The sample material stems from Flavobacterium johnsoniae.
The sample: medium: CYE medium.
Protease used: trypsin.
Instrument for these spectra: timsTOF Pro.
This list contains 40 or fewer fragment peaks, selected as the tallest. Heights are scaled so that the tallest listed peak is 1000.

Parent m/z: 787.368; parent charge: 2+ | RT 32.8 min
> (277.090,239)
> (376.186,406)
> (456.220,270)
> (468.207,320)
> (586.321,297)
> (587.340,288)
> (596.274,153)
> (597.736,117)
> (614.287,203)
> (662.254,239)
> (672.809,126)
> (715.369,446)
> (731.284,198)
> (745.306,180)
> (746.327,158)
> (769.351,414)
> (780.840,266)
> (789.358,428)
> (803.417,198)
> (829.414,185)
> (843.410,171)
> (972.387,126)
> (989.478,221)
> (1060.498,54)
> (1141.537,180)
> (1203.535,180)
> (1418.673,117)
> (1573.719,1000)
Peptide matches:
- EQIDQMNEPISNR (99%)
Molecular formula: C63H104N20O25S | Monoisotopic mass: 1572.7202 Da | Backbone bonds with an ion: 6 of 12 | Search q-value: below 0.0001 | Protein: Murein L,D-transpeptidase YcbB/YkuD (SAMN05444388_101617, A0A1M5GY55) | Location: 290-302
Ions assigned: 1573.719 = precursor, 715.369 = y6, 376.186 = y3, 468.207 = b4-H2O, 586.321 = y5, 614.287 = b5, 829.414 = y7, 745.306 = b6, 1203.535 = y10, 596.274 = b5-H2O